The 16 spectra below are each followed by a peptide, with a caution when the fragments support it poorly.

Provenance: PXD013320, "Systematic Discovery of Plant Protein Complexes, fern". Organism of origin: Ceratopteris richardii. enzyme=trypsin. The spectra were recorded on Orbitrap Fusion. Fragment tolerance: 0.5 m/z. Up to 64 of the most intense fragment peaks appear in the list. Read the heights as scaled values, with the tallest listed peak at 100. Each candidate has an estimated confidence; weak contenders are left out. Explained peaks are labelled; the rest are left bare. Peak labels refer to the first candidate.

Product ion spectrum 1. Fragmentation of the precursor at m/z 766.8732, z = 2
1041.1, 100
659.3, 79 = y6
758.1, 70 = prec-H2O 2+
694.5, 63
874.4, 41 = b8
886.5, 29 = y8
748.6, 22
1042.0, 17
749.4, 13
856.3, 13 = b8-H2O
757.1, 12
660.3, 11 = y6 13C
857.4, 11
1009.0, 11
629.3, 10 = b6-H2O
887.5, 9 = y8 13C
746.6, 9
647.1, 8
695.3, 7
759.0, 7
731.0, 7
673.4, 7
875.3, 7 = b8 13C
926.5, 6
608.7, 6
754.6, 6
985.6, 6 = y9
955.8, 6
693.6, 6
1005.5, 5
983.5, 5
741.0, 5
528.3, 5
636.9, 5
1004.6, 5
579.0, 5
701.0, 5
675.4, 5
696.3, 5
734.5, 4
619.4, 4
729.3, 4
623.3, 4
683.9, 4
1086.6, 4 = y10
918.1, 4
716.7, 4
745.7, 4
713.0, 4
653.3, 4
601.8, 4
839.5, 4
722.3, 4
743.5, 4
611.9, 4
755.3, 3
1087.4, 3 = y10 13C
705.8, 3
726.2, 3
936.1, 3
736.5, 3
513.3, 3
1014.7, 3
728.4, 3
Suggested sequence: GEEMTVQVPGTQTR (90%)
Bond coverage: 4 of 13
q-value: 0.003
Order taken from the database: G1-M4, Q7-V8, P9-R14

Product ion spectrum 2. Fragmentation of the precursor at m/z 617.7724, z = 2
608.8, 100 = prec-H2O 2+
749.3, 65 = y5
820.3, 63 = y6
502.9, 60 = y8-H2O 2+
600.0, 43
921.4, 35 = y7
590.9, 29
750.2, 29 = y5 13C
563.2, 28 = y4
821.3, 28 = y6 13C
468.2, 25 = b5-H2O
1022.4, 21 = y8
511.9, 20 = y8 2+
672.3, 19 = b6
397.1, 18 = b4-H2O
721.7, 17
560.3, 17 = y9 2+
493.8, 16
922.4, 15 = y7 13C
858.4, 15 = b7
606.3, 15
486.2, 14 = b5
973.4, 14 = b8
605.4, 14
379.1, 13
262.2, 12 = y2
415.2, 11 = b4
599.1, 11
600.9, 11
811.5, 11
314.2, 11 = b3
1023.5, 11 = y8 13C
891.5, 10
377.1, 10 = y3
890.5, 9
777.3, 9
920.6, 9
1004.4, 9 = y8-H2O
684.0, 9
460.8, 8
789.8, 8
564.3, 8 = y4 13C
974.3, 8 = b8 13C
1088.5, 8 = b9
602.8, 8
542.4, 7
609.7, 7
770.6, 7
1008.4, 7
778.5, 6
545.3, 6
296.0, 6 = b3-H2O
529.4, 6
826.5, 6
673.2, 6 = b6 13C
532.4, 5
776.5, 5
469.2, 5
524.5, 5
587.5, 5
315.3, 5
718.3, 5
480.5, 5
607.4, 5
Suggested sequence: DPTTAWWDDK (99%)
Bond coverage: 9 of 9
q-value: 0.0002
Order taken from the database: none

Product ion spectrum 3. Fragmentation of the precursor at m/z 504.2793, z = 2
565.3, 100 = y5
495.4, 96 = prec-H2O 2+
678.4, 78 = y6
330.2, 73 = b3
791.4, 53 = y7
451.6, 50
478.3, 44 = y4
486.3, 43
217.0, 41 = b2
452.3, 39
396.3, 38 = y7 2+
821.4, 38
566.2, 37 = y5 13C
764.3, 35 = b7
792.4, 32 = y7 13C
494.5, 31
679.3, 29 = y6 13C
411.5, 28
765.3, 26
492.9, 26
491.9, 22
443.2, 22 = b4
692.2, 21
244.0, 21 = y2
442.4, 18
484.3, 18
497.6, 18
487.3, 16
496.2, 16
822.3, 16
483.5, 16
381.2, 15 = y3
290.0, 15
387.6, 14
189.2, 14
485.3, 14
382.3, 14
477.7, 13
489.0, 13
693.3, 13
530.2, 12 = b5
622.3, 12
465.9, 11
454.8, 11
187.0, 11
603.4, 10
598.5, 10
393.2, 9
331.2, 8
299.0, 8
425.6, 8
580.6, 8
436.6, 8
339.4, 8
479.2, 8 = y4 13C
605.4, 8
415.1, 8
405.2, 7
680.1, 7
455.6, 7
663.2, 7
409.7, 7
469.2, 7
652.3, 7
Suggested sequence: SELLSPHPK (99%)
Bond coverage: 6 of 8
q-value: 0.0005
Order taken from the database: S1-E2, P8-K9

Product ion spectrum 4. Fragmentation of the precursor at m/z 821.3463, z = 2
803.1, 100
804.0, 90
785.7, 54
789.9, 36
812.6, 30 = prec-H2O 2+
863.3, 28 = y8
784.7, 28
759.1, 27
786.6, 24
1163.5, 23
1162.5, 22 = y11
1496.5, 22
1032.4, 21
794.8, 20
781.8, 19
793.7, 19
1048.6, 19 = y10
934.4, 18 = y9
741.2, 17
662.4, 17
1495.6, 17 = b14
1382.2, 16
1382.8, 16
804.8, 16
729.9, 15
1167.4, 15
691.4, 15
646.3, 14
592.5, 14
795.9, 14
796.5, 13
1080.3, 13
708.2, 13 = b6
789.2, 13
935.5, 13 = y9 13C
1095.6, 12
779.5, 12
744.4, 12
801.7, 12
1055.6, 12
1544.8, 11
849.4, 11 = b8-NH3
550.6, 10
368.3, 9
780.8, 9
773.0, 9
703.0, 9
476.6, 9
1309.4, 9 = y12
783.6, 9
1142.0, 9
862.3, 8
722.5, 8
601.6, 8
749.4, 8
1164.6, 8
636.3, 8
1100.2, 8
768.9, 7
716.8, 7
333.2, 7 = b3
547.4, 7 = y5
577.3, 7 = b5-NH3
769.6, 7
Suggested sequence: M(ox)NAM(ox)NNASDNASELK (98%)
Bond coverage: 7 of 14
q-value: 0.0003
Order taken from the database: M1-A3, S8-N10, A11-L14

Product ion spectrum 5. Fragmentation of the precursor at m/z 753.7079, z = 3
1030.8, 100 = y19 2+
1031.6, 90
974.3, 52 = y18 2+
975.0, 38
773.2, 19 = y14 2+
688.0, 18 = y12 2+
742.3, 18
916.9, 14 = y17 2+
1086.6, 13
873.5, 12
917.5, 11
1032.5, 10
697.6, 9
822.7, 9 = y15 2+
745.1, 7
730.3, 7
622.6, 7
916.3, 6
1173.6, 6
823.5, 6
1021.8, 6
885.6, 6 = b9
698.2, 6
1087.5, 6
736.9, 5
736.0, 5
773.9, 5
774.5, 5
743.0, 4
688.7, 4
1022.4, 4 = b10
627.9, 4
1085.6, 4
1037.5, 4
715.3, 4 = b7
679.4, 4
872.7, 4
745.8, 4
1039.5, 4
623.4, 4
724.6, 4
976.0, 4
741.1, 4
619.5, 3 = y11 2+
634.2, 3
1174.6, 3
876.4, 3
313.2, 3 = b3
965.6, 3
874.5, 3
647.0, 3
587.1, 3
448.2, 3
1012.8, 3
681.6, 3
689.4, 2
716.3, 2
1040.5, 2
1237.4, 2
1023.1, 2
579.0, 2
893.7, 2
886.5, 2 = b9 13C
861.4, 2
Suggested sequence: AQLDSTVGIHPSAAEEFVTMR (90%)
Bond coverage: 7 of 20
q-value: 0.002
Order taken from the database: A1-Q2, S5-T6, G8-I9, P11-R21

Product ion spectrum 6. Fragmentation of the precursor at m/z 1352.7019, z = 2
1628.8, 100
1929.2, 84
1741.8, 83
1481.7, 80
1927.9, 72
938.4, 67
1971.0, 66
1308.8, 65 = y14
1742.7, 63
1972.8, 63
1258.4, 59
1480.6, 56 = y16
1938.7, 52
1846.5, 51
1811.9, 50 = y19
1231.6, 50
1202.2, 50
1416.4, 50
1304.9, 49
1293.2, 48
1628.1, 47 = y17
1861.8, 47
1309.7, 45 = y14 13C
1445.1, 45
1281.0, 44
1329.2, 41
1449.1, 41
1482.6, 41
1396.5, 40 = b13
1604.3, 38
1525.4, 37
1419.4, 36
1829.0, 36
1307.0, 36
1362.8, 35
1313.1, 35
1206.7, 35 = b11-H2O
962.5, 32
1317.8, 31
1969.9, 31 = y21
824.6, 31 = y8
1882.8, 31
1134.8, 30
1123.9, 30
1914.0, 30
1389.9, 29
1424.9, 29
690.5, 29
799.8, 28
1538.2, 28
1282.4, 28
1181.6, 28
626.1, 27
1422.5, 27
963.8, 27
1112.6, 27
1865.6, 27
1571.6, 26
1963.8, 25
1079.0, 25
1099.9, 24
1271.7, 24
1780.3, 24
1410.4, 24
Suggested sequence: FPYDLVGTALFGDGASGVIVGAQPQPK (90%)
Bond coverage: 6 of 26
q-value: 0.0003
Order taken from the database: F1-V6, G7-T8, A9-L10, G12-D13, G14-I19, V20-K27

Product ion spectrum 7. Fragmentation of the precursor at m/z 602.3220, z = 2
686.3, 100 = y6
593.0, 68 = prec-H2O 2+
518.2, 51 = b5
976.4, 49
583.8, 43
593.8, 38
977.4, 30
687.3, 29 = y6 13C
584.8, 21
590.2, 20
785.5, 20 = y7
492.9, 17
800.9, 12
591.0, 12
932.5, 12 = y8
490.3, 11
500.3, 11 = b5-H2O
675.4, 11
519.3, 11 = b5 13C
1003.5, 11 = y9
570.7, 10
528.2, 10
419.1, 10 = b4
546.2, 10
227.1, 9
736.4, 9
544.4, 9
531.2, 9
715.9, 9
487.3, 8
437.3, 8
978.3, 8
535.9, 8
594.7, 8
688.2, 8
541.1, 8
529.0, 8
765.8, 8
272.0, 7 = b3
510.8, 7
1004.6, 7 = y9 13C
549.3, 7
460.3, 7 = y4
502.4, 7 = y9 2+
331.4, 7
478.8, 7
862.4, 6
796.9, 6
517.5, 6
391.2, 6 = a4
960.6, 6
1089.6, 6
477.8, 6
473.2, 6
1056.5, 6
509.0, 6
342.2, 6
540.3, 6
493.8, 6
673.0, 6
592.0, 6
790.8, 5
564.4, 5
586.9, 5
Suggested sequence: AEAFVPESVVR (98%)
Bond coverage: 5 of 10
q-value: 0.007
Order taken from the database: A1-E2, P6-E7, S8-R11

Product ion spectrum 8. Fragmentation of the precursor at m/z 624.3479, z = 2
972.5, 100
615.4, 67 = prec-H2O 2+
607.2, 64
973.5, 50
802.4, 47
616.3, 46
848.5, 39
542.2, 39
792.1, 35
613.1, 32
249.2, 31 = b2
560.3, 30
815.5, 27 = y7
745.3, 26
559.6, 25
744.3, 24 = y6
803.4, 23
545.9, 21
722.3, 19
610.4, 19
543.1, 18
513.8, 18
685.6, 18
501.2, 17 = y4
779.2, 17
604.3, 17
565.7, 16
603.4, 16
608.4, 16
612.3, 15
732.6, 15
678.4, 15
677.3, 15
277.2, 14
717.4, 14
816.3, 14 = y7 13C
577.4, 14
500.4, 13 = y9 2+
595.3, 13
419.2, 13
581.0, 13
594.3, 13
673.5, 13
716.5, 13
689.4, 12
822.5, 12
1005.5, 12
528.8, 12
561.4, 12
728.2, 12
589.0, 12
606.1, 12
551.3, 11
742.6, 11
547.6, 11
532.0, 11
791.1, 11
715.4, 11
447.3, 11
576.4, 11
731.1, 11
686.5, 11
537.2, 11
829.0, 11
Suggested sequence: FTLAAGWLVNR (70%)

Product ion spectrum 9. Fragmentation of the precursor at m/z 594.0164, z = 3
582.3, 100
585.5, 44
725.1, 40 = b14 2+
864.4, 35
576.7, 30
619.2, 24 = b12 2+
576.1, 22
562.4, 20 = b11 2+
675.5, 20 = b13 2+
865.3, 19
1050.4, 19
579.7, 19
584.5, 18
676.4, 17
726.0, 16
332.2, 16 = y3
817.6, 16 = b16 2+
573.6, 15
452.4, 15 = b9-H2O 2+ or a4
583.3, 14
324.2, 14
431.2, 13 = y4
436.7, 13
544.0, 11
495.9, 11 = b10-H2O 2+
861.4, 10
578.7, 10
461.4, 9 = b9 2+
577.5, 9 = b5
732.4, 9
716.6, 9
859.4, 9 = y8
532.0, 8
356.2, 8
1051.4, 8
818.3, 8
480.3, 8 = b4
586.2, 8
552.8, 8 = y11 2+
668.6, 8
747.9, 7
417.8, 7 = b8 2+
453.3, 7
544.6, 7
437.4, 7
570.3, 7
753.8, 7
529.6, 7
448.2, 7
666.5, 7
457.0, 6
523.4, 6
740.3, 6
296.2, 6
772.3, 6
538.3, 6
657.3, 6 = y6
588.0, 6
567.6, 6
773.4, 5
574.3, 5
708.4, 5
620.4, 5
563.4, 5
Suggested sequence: IRPIPVGTSSDLLVGQK (99%)
Bond coverage: 10 of 16
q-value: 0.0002
Order taken from the database: I1-I4, G7-T8, S10-D11, G15-Q16

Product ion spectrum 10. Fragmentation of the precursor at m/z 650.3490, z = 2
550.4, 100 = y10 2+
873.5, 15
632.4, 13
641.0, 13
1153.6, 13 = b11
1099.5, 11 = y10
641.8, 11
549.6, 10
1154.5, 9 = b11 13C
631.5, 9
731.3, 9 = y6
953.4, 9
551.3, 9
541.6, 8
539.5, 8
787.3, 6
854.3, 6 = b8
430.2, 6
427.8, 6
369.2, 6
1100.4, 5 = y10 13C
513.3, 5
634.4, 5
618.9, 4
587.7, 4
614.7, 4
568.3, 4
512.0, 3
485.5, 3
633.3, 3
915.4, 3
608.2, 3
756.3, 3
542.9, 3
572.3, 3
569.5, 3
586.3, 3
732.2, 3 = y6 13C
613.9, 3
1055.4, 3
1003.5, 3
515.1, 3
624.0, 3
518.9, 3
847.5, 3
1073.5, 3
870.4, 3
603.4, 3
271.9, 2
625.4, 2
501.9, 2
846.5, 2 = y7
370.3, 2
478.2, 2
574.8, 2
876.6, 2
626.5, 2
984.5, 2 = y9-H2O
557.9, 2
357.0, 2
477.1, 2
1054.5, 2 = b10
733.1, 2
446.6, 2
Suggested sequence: SLPGVDREEAVK (99%)
Bond coverage: 6 of 11
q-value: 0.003
Order taken from the database: S1-L2, P3-V5, R7-E8, E9-A10

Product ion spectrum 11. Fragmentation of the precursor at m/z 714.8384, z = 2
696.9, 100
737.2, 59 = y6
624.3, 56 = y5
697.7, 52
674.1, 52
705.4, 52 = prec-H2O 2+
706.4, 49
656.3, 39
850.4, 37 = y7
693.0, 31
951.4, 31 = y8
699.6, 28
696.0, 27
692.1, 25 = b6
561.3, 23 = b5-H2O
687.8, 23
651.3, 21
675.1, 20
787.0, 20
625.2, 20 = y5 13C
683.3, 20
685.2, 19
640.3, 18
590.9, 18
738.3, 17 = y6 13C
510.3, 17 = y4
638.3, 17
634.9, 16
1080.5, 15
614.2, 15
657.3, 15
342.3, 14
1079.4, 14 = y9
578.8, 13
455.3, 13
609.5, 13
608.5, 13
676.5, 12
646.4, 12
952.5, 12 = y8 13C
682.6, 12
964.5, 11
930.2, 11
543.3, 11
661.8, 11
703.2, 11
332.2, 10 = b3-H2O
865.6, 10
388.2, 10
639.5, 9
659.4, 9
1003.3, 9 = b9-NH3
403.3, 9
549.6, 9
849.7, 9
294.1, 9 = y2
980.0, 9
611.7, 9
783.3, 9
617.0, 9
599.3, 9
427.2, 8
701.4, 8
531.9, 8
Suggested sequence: EGYQTLLNTDM(ox)K (99%)
Bond coverage: 7 of 11
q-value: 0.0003
Order taken from the database: E1-Y3, T9-D10, M11-K12

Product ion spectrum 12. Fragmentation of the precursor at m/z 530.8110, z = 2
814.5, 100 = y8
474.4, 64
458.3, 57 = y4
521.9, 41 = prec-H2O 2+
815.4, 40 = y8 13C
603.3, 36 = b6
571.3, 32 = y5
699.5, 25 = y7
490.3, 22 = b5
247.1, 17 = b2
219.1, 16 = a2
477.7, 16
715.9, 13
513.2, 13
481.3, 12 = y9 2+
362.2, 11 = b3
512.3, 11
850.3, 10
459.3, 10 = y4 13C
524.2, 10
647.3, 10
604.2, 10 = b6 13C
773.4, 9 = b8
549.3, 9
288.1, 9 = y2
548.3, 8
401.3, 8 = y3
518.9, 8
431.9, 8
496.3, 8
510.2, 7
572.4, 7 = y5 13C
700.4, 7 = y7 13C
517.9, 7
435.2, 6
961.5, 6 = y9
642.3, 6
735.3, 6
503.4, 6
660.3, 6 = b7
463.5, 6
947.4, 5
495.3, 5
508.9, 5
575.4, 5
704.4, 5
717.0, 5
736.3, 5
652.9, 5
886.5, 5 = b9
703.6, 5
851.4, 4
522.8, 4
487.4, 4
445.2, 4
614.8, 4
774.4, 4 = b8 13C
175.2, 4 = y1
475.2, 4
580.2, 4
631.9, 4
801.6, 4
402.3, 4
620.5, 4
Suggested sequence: VFDGALGLLR (99%)
Bond coverage: 8 of 9
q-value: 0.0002
Order taken from the database: G4-A5

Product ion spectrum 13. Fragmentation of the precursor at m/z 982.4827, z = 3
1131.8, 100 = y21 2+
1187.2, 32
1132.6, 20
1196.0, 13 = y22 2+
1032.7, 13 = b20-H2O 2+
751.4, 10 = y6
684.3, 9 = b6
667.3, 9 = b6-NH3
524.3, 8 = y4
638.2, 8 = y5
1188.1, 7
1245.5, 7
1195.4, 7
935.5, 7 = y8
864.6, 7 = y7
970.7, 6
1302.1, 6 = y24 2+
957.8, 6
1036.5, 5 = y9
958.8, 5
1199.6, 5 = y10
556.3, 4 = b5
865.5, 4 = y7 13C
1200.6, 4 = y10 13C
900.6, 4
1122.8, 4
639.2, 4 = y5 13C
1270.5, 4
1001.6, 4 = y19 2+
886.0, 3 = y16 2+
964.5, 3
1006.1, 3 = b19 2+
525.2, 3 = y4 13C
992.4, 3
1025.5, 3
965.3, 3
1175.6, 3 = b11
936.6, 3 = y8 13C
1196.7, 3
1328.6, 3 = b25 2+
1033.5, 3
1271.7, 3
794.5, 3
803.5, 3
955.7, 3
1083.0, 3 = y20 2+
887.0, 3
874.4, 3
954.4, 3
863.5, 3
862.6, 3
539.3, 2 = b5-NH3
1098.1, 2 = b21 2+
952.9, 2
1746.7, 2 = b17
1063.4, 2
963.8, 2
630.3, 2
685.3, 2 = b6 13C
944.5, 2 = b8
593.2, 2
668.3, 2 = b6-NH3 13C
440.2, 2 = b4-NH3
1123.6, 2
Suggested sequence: WGVNVQPYSGSPANFAAYTALLNPHDR (99%)
Bond coverage: 14 of 26
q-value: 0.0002
Order taken from the database: W1-V3, N4-V5, S9-S11, P12-A17, P24-H25, D26-R27

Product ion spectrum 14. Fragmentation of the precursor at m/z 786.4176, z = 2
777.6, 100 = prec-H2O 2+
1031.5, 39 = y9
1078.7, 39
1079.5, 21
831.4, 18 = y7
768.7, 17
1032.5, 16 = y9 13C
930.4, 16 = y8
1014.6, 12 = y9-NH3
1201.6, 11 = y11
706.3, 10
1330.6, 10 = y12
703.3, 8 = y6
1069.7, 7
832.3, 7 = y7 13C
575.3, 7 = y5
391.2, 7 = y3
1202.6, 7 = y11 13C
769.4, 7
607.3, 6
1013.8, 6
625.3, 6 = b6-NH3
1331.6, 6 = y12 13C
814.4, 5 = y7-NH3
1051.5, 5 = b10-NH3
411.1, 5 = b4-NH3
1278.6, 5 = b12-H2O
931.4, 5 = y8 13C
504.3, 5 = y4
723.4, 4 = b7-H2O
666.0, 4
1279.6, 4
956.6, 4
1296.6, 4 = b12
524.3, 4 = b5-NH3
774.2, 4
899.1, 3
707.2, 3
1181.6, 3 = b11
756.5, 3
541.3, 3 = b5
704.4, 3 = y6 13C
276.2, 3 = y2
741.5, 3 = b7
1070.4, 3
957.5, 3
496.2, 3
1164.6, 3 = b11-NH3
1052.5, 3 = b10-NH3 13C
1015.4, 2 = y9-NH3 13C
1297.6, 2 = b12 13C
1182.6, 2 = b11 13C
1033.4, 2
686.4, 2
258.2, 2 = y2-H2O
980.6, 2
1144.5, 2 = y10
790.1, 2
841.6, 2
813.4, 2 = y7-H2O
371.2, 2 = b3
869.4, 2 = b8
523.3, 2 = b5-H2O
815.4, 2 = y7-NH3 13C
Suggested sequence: QLEGLTVQQALDEK (99%)
Bond coverage: 11 of 13
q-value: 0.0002
Order taken from the database: Q1-L2, E13-K14

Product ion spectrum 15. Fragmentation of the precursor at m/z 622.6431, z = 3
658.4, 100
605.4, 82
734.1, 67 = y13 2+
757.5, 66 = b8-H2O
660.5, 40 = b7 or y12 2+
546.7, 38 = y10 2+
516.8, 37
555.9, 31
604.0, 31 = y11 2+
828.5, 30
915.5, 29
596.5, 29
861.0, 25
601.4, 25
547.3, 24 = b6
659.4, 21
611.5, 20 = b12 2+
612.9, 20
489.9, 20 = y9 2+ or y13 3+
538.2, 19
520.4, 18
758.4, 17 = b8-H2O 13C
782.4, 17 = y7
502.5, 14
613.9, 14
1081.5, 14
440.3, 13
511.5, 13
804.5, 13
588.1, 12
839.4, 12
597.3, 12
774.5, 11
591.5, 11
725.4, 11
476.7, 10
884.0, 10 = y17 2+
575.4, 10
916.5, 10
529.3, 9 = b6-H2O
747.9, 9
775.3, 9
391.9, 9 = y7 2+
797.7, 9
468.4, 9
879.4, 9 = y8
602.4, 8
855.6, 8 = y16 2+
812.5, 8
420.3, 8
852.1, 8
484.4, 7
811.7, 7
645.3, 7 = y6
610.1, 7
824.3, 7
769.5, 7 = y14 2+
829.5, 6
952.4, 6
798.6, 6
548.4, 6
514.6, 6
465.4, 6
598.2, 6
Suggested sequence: VGDGAFLDLVPHPDGSNR (99%)
Bond coverage: 10 of 17
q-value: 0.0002
Order taken from the database: D3-G4, L9-V10, P13-R18

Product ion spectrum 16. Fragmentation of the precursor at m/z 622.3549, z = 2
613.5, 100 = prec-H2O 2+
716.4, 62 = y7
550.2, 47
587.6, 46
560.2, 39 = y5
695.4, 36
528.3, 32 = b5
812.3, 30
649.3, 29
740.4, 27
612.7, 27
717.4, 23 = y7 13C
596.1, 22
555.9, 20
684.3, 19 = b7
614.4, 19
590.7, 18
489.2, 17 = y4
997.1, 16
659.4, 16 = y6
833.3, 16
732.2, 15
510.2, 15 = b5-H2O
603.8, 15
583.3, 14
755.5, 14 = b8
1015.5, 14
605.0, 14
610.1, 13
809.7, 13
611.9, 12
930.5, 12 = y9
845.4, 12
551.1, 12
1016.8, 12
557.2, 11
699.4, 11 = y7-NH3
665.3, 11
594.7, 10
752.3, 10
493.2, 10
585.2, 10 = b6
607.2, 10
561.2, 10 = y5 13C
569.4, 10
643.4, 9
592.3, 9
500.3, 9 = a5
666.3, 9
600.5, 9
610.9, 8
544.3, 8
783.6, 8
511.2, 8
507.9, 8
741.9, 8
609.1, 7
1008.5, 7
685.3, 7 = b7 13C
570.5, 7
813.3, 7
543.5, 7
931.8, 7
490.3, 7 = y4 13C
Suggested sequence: ALETLGVANSLR (90%)
Bond coverage: 5 of 11
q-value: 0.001
Order taken from the database: A1-E3, T4-L5, N9-R12